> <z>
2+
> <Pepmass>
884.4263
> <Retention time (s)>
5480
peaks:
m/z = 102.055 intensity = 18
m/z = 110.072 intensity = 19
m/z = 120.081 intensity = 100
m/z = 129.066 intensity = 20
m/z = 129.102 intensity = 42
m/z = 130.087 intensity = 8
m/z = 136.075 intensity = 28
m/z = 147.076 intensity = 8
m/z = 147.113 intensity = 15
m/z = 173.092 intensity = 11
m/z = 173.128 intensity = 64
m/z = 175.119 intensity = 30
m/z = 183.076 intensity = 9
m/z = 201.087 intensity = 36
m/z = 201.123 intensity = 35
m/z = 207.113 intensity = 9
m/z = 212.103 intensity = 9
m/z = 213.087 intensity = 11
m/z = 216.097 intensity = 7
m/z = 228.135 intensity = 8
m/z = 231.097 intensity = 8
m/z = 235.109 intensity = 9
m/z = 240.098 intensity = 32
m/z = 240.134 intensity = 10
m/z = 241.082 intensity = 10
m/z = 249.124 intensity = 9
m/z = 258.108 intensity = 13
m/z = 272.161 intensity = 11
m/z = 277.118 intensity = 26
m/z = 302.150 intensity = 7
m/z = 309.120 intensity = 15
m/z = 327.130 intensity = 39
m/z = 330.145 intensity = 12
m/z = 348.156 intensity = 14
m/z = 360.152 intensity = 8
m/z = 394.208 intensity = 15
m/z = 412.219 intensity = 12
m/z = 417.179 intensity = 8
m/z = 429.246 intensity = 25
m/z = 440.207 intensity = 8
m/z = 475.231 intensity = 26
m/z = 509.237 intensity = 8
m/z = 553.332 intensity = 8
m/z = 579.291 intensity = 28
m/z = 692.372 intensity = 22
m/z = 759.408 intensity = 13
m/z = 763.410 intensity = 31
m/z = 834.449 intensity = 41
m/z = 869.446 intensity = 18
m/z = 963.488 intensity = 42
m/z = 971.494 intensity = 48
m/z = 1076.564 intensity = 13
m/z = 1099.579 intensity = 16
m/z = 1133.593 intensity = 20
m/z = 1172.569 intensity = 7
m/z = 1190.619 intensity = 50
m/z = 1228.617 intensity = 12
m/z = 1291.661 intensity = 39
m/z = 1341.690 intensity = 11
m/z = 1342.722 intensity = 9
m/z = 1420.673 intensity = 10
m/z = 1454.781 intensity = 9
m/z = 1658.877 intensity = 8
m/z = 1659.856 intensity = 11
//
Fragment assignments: y(1) +R (175.119) | y(4) +SW(+31.99)V (579.291) | y(5) +L (692.372) | y(6) +A (763.410) | y(7) +A (834.449) | y(8) +E (963.488) | y(9) +L (1076.564) | y(10) +G (1133.593) | y(11) +G (1190.619) | y(12) +T (1291.661) | b(2) +EA (201.087) | b(3) +F (348.156) | y(3)-NH3 (475.231) | b(2)-H2O (183.076) | b(3)-H2O (330.145) | a(1) (102.055) | a(2) (173.092) | int LS-CO (173.128) | int LS (201.123) | int ET-H2O (213.087) | int TGG (216.097) | int GGL (228.135) | int ET (231.097) | int FE-CO (249.124) | int ALS (272.161) | int FE (277.118) | F immonium (120.081)
Ranked matches:
1. EAFETGGLEAALSW(+31.99)VR	good
Modifications: dioxidation on W14 | Monoisotopic mass: 1766.8475 Da | Mass error: -5.4 ppm | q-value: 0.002 | Protein match: Immunity-related GTPase family Q protein (IRGQ, Q8WZA9) | Taxon: Homo sapiens | Precursor neutral mass: 1766.838 Da | Order taken from the database: E1-A2, S13-V15

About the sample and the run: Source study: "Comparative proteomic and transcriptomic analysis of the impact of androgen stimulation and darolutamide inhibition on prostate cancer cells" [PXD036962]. The biological material was derived from Homo sapiens. Conditions of this sample: strain: VCaP; material: prostate cancer cell line. The proteins had been digested by trypsin. Fragmentation was carried out by HCD, with Q Exactive Plus as the instrument.